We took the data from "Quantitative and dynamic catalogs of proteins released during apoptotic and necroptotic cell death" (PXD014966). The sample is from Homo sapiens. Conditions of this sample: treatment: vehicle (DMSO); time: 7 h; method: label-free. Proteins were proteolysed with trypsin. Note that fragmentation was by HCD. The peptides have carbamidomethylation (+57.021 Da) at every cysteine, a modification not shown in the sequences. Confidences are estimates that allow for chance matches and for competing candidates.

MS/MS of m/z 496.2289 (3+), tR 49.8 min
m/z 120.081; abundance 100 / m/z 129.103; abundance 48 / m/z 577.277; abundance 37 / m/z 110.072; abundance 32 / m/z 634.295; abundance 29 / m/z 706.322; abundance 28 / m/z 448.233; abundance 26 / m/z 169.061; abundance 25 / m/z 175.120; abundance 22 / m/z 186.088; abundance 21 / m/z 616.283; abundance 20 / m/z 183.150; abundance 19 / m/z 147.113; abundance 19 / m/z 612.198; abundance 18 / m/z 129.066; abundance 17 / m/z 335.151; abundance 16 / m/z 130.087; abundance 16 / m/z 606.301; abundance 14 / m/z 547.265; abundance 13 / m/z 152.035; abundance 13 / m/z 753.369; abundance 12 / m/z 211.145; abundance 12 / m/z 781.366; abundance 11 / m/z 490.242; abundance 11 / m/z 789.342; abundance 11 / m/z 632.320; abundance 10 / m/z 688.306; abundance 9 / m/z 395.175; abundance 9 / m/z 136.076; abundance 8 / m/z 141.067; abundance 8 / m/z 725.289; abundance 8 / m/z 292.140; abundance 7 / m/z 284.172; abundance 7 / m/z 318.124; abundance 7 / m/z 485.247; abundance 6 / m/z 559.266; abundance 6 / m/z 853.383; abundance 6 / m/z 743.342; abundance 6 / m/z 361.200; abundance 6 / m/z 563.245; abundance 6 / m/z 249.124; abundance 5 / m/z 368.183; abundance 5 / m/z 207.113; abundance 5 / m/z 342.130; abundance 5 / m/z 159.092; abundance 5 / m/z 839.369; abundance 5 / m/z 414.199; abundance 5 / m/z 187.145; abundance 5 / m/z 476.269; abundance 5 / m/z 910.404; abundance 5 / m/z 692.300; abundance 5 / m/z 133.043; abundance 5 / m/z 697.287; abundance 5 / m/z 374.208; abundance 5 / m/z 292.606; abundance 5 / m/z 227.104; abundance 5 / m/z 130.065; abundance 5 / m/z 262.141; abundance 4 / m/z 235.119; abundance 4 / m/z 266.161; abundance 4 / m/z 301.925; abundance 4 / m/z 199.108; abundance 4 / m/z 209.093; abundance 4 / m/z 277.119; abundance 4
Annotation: [(175.120, "y1 +R"), (335.151, "y2 +C"), (448.233, "y3 +L"), (577.277, "y4 +E"), (706.322, "y5 +E"), (853.383, "y6 +F"), (361.200, "b3 +RGF"), (490.242, "b4 +E"), (547.265, "b5 +G"), (634.295, "b6 +S"), (781.366, "b7 +F"), (910.404, "b8 +E"), (318.124, "y2-NH3"), (559.266, "y4-H2O"), (688.306, "y5-H2O"), (616.283, "b6-H2O"), (606.301, "a6"), (753.369, "a7"), (249.124, "internal-FE-CO"), (277.119, "internal-FE"), (120.081, "imm. F"), (133.043, "imm. C(cam)")]
Leading candidate: RGFEGSFEELCR [99%]
Mods: only the fixed ones; Theoretical neutral mass: 1485.6671 Da; Mass error: -1.5 ppm; Matched intensity: 48%; Cleavages seen: 9 of 11; Source protein: Long-chain-fatty-acid--CoA ligase 1 (ACSL1, P33121); Protein positions: 615-626; Measured neutral mass: 1485.665 Da